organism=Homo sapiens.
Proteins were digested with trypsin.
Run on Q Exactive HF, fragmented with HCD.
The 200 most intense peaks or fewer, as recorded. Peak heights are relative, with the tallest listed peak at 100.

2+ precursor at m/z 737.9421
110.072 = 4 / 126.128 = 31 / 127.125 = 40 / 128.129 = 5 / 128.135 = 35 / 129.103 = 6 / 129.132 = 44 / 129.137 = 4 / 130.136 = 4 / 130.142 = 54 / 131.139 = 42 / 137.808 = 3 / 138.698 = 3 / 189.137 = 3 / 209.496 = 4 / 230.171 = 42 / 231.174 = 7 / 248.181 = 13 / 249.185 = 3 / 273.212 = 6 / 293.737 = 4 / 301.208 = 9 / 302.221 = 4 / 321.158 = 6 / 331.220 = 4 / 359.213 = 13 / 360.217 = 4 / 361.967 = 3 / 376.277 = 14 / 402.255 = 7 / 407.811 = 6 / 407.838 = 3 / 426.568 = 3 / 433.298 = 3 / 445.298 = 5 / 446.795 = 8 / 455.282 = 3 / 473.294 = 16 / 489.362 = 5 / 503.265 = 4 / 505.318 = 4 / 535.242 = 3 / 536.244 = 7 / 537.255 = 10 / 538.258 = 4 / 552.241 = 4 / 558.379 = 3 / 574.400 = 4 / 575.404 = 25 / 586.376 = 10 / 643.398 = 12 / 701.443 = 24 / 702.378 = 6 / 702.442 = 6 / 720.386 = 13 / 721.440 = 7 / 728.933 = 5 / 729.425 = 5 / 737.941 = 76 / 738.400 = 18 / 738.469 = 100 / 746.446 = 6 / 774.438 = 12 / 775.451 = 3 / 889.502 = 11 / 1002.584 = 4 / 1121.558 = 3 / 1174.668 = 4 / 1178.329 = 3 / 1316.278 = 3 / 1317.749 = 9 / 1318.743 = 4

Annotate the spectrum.
y1 = 376.277, y2 = 505.318, y4 = 701.443, y6 = 889.502, y7 = 1002.584, y9 = 1174.668, b1 = 301.208, b2 = 402.255, b3 = 473.294, b4 = 586.376, b5 = 643.398, b6 = 774.438, b3-H2O = 455.282, a1 = 273.212, a3 = 445.298, a4 = 558.379, a6 = 746.446, p-H2O++ = 728.933, p-NH3++ = 729.425, p++ = 737.941, whole tag = 230.171, tag reporter = 126.128, tag reporter = 127.125, tag reporter = 128.129, tag reporter = 128.135, tag reporter = 129.132, tag reporter = 129.137, tag reporter = 130.136, tag reporter = 130.142, tag reporter = 131.139, whole tag M+1 = 231.174, y4 M+1 = 702.442

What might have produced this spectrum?
1. (+229.16)-ATAIGMPVEK(+229.16) (confidence 99%)

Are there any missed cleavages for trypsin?
No, none.

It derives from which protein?
Major facilitator superfamily domain-containing protein 10 (MFSD10, Q14728), residues 72 to 81.

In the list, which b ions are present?
b1, b2, b3, b4, b5 and b6.